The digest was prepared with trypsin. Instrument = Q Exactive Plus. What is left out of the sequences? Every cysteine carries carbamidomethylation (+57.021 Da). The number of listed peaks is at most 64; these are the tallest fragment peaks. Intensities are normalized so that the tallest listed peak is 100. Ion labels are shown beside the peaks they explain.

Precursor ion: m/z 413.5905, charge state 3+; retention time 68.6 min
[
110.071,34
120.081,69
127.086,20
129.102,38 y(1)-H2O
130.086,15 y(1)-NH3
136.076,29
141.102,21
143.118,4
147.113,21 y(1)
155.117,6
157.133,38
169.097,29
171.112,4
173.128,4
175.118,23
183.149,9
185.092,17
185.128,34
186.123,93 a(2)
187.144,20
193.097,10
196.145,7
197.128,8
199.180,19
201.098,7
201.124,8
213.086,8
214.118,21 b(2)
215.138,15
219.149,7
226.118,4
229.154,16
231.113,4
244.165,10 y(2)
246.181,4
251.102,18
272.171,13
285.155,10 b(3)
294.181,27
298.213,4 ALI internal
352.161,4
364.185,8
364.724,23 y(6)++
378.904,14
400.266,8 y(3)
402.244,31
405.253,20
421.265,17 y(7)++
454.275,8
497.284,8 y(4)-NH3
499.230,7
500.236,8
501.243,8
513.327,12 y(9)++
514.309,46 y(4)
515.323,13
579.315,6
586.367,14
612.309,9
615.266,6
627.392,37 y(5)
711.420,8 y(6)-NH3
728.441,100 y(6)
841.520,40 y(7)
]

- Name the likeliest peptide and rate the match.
  NVALITLNRPK (prob. 0.99)

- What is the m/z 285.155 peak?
  Assignment for m/z 285.155: b(3), i.e. the first 3 residues (NVA), charge 1+.

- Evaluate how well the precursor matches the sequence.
  Error -0.8 ppm vs. calculated m/z 413.5908.

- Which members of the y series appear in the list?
  y1, y2, y3, y4, y5, y6, y7 and y9.